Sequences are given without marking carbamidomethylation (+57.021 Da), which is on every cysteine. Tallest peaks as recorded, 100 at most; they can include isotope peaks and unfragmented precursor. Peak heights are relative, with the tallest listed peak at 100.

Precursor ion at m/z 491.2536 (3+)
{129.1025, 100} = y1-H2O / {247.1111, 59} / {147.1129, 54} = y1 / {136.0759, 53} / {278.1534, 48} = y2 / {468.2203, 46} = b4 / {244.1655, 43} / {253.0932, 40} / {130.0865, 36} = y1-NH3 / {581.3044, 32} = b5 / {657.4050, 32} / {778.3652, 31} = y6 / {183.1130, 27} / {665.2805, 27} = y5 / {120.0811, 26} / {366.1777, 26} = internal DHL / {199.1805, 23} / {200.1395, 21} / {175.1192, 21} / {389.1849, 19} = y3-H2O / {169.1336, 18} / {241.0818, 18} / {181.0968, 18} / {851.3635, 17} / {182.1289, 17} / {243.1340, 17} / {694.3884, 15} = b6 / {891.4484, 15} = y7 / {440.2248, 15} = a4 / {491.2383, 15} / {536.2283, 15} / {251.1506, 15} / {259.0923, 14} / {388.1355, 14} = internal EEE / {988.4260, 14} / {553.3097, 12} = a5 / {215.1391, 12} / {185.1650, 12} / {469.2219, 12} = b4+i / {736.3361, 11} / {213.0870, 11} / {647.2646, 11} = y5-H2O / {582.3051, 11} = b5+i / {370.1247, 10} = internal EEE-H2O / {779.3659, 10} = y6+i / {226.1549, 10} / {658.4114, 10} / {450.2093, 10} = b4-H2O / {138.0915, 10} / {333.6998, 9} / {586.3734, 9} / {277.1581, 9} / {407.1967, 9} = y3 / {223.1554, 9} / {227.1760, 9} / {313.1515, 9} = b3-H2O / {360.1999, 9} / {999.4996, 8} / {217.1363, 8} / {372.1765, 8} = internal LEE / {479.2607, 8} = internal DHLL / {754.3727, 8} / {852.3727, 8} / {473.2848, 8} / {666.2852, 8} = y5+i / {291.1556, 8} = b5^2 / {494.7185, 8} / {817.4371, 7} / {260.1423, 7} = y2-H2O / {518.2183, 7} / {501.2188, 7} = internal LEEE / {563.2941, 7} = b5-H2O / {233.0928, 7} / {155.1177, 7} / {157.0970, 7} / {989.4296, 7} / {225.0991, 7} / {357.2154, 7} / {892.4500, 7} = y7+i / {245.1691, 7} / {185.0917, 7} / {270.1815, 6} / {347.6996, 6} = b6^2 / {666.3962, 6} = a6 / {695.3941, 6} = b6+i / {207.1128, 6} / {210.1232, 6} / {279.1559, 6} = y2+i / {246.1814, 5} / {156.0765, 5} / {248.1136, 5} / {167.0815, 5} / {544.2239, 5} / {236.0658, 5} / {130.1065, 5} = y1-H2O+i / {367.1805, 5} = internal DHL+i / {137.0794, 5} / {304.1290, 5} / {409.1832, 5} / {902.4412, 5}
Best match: SKDHLLLEEEMK
Probability correct: 99%
Other contenders: none
Modified residues: none
Elemental formula: C63H106N16O22S
Calculated monoisotopic mass: 1470.7388 Da
Precursor mass error: +0.1 ppm
Matched intensity: 44%
Cleavages seen: 7 of 11
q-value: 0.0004
Observed mass: 1470.739 Da

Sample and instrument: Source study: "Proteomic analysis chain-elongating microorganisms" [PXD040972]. A chain-elongating enrichment culture dominated by Clostridium kluyveri was grown in batch bioreactors with ethanol as the only substrate (or with added acetate or butyrate) to test whether the catabolic stoichiometry shifts, for example to direct ethanol-to-hexanoate conversion. Whole-cell shotgun proteomics compared biomass from the inoculum with samples taken at the start of later metabolic phases of the ethanol-only batch, each injected in technical replicate. Experimental condition: organism: Clostridium kluyveri-dominated enrichment culture; material: cell pellet; medium: mineral medium. Cleaved with trypsin. Instrument = Q Exactive; fragmentation = HCD.